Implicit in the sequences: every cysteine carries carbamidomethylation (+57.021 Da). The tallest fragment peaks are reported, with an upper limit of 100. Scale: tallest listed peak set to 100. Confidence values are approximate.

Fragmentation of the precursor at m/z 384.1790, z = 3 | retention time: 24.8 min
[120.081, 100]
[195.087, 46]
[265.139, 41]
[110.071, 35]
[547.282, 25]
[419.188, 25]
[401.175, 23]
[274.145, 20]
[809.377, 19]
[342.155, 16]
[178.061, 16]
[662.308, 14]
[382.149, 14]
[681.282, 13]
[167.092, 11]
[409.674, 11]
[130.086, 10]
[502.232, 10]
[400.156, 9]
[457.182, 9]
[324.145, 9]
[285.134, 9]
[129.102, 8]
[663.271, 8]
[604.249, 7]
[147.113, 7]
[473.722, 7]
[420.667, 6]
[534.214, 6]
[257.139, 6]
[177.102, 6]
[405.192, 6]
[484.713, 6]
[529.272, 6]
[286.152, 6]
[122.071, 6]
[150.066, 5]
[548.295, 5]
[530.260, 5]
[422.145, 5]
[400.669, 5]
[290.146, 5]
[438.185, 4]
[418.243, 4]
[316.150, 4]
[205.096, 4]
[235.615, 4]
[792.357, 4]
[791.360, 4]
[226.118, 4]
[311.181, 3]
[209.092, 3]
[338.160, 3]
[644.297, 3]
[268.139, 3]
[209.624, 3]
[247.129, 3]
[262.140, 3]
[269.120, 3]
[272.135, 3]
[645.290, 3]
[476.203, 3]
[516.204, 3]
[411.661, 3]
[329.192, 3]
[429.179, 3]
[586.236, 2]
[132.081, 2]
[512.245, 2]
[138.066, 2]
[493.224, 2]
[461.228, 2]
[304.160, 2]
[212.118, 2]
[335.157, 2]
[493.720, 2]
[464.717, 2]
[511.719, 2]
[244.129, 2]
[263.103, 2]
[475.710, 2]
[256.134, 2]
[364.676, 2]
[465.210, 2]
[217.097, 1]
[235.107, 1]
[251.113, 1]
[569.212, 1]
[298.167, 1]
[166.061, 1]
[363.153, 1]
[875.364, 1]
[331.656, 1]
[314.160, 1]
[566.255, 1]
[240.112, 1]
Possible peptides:
- FGHFDERDK [firm]
Mods: none; Formula: C51H71N15O16; Theoretical neutral mass: 1149.5203 Da; Mass error: -4.5 ppm; Organism: Homo sapiens
Marked peaks:
y1 147.113
y2 262.140
y3 418.243
y3^2 209.624
y4 547.282
y4^2 274.145
y5 662.308
y5^2 331.656
y6 809.377
y6^2 405.192
y7^2 473.722
y7^3 316.150
y8^2 502.232
y8^3 335.157
b2 205.096
b3 342.155
b5 604.249
y1-18 129.102
y1-17 130.086
y2-18 244.129
y4-18 529.272
y4-17 530.260
y4-18^2 265.139
y5-18 644.297
y6-18 791.360
y6-17 792.357
y7-18^2 464.717
y7-17^2 465.210
y8-18^2 493.224
y8-17^2 493.720
b3-18 324.145
b5-18 586.236
a2 177.102
a3 314.160
int GH-28 167.092
int GH 195.087
int FD-28 235.107
int HF-28 257.139
int FD 263.103
int ER-18 268.139
int RD 272.135
int HF 285.134
int ER 286.152
int DER 401.175
int GHFD 457.182
int DERD 516.204
immonium H 110.071
immonium F 120.081

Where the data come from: The sample was sourced from Homo sapiens. Tandem mass spectra were obtained by HCD.